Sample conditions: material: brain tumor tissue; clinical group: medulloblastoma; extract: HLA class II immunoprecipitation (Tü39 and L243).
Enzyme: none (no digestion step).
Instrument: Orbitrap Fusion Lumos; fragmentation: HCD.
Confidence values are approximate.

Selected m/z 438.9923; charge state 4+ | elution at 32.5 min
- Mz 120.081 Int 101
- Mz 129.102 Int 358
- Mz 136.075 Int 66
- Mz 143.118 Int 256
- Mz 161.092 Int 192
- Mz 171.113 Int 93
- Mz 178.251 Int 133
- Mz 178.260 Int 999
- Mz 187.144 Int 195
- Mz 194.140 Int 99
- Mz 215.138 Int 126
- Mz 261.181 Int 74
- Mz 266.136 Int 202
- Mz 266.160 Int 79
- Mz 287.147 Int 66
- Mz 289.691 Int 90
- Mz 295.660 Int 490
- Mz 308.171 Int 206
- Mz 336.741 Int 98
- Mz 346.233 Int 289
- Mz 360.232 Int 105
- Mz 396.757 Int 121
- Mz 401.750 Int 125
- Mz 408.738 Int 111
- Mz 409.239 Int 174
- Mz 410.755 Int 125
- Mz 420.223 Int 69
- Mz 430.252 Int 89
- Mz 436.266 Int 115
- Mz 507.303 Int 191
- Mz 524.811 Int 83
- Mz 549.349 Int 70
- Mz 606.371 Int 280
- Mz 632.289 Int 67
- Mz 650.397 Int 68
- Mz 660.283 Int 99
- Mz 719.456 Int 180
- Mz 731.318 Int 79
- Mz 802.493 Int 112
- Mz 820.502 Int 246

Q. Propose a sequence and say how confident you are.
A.
  AVHKAVLTIDEKGTEAA | 0.99

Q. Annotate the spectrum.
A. 143.12 (a(2)); 161.09 (y(2)); 171.11 (b(2)); 308.17 (b(3)); 360.23 (b(7)++); 401.75 (b(8)-H2O++); 410.76 (b(8)++); 436.27 (b(4)); 507.30 (b(5)); 524.81 (b(10)++); 606.37 (b(6)); 719.46 (b(7)); 802.49 (b(8)-H2O); 820.50 (b(8))

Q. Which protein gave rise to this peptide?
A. Alpha-1-antitrypsin (SERPINA1, P01009), residues 356 to 372.